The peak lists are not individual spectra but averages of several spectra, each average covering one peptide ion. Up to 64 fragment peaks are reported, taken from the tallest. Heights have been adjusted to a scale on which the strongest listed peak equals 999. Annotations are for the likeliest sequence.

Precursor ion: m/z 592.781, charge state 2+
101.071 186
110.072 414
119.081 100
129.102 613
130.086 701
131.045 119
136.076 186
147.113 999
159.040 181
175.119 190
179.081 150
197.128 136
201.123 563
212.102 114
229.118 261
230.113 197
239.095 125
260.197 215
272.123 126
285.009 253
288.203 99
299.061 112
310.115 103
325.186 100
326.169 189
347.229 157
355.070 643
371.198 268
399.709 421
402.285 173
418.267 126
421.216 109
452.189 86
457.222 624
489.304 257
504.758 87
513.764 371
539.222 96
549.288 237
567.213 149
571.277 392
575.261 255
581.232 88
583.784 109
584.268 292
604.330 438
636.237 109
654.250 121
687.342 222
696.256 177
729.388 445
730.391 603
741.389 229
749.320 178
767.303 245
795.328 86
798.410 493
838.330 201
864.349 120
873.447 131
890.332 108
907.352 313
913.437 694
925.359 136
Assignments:
| m/z | ion |
|---|---|
| 147.113 | y1 |
| 260.197 | y2 |
| 347.229 | y3 |
| 418.267 | y4 |
| 489.304 | y5 |
| 604.330 | y6 |
| 741.389 | y7 |
| 371.198 | y7(2+) |
| 798.410 | y8 |
| 399.709 | y8(2+) |
| 913.437 | y9 |
| 457.222 | y9(2+) |
| 513.764 | y10(2+) |
| 159.040 | b1 |
| 272.123 | b2 |
| 581.232 | b5 |
| 696.256 | b6 |
| 838.330 | b8 |
| 925.359 | b9 |
| 129.102 | y1-H2O |
| 130.086 | y1-NH3 |
| 504.758 | y10-H2O(2+) |
| 907.352 | b9-H2O |
| 131.045 | a1 |
| 584.268 | parent-NH3(2+) |
| 201.123 | SI internal |
| 212.102 | AAS-H2O internal |
| 229.118 | ID internal |
| 230.113 | AAS internal |
| 310.115 | DGH internal |
| 110.072 | Imm-H |
Peptide call: (+43.01)-DIDGHDAASIK
Probability: 0.99
Modified residues: carbamylation on the N-terminus; Monoisotopic mass: 1183.5469 Da; From protein: Transketolase 1 (tktA, P27302); Position in protein: 215-225; Organism: Escherichia coli; Order taken from the database: none

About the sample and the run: Sample origin: Escherichia coli. Frag. method: HCD.